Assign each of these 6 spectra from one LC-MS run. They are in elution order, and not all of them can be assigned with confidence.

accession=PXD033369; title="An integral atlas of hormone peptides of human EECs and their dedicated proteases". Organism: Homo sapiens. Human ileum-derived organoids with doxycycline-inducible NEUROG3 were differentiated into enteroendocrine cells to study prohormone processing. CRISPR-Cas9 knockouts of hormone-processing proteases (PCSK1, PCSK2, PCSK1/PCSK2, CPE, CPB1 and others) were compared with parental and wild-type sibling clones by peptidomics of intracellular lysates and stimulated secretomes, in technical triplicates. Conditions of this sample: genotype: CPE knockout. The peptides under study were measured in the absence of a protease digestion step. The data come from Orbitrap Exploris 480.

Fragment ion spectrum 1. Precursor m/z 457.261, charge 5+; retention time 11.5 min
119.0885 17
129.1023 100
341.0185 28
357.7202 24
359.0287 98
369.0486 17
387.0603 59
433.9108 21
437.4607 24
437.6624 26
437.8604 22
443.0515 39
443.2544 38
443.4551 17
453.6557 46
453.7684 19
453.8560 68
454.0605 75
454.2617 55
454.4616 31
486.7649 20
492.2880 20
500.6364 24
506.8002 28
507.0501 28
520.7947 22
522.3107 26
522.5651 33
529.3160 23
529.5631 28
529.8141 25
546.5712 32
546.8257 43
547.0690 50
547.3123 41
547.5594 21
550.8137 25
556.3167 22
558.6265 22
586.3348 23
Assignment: PKRKVSSAEGAAKEEPKRRSA [90%]
Backbone bonds with an ion: 7 of 20 | Protein: Non-histone chromosomal protein HMG-14 (HMGN1, P05114)
Labelled peaks: y6++ = 357.7202 | y12+++ = 433.9108 | precursor-H2O^5 = 453.6557 | precursor-NH3^5 = 453.8560 | precursor-NH3^5 13C = 454.0605 | precursor-NH3^5 13C2 = 454.2617 | precursor-NH3^5 13C3 = 454.4616 | y8++ = 486.7649 | b9++ = 492.2880 | b10++ = 520.7947 | b11-H2O++ = 547.3123 | y9++ = 550.8137 | b11++ = 556.3167 | y16+++ = 558.6265 | y10++ = 586.3348

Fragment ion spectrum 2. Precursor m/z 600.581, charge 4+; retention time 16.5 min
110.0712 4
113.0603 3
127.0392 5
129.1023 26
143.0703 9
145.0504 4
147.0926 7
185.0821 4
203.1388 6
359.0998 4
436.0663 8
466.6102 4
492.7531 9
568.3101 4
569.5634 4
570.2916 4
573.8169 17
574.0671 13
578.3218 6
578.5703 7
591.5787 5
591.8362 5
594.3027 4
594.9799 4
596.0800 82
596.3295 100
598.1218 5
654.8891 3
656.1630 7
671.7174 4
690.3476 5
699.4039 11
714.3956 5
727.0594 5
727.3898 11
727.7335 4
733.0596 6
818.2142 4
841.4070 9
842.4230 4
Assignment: EEKTKEEKPEAKGVKEEVKLA [60%]
Labelled peaks: y2 = 203.1388 | y13+++ = 466.6102 | b8-H2O++ = 492.7531 | precursor-H2O++++ = 596.0800 | precursor-NH3++++ = 596.3295 | y18+++ = 671.7174 | y13++ = 699.4039 | b19+++ = 733.0596

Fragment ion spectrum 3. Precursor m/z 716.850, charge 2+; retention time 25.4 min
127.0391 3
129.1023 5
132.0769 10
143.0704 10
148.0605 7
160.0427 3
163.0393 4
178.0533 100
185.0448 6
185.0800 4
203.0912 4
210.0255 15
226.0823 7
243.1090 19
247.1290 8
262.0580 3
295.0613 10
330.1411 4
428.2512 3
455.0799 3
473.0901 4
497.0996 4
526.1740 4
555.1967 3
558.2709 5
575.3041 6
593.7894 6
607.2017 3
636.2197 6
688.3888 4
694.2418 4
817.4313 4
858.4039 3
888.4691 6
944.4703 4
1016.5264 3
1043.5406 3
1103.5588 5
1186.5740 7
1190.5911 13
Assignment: NQSSQAELKEAVE [99%]
Backbone bonds with an ion: 10 of 12 | Protein: Chromogranin-A (CHGA, P10645)
Labelled peaks: y1 = 148.0605 | b2-NH3 = 226.0823 | b2 = 243.1090 | y2 = 247.1290 | b3 = 330.1411 | KEAV internal = 428.2512 | b10++ = 558.2709 | y5 = 575.3041 | b11++ = 593.7894 | y6 = 688.3888 | y7 = 817.4313 | b8 = 858.4039 | y8 = 888.4691 | y9 = 1016.5264 | y10 = 1103.5588 | b11 = 1186.5740 | y11 = 1190.5911

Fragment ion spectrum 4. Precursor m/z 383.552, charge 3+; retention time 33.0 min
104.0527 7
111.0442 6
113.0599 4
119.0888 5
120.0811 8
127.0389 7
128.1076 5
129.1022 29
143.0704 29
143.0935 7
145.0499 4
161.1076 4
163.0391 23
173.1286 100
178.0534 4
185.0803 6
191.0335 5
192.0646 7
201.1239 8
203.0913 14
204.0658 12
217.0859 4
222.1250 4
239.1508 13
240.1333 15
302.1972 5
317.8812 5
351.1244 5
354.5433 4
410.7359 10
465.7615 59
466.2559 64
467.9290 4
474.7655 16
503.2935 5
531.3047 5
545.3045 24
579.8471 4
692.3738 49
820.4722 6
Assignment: SIQKFGERAL [99%]
Backbone bonds with an ion: 5 of 9 | Protein: Albumin (ALB, P02769)
Labelled peaks: immonium F = 120.0811 | a2 = 173.1286 | b2 = 201.1239 | y9+++ = 354.5433 | y7++ = 410.7359 | y8-H2O++ = 465.7615 | y8-NH3++ = 466.2559 | y8++ = 474.7655 | y9++ = 531.3047 | y5 = 545.3045 | y6 = 692.3738 | y7 = 820.4722

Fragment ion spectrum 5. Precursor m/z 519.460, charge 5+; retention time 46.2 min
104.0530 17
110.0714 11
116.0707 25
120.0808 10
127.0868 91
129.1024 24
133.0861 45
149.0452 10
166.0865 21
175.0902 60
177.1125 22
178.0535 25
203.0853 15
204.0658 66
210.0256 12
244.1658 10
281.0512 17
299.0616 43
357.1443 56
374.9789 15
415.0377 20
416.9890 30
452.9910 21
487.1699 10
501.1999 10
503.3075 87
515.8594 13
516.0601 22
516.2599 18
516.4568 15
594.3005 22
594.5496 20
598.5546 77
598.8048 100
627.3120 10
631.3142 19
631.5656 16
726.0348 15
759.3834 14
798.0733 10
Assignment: AMTNLRQC(cam)STSKLLEAC(cam)TFHKP [60%]
Labelled peaks: immonium M = 104.0530 | immonium H = 110.0714 | y1 = 116.0707 | immonium F = 120.0808 | a2 = 175.0902 | b2 = 203.0853 | y2 = 244.1658 | precursor-H2O^5 = 515.8594 | precursor-NH3^5 = 516.0601 | precursor-NH3^5 13C = 516.2599 | precursor-NH3^5 13C2 = 516.4568 | y18+++ = 726.0348

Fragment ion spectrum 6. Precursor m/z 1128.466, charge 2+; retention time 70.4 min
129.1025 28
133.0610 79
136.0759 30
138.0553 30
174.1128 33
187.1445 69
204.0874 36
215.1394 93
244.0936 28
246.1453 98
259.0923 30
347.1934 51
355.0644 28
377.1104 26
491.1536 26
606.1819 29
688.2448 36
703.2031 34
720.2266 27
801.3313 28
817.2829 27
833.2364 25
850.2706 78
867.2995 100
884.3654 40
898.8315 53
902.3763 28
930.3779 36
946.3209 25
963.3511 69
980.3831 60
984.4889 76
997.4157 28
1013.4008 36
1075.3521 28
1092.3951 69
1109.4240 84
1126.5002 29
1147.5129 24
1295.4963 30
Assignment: DNM(ox)NDNFLEGEEENELTLN [99%]
Backbone bonds with an ion: 11 of 18 | Protein: Secretogranin-1 (CHGB, P05060)
Labelled peaks: y1 = 133.0610 | LT-CO internal = 187.1445 | LT internal = 215.1394 | EN internal = 244.0936 | y2 = 246.1453 | EE internal = 259.0923 | y3 = 347.1934 | b3 = 377.1104 | b4 = 491.1536 | b5 = 606.1819 | b6-NH3 = 703.2031 | b6 = 720.2266 | b7-NH3 = 850.2706 | b7 = 867.2995 | b8-NH3 = 963.3511 | b8 = 980.3831 | b9-NH3 = 1092.3951 | b9 = 1109.4240 | y10 = 1147.5129 | b11 = 1295.4963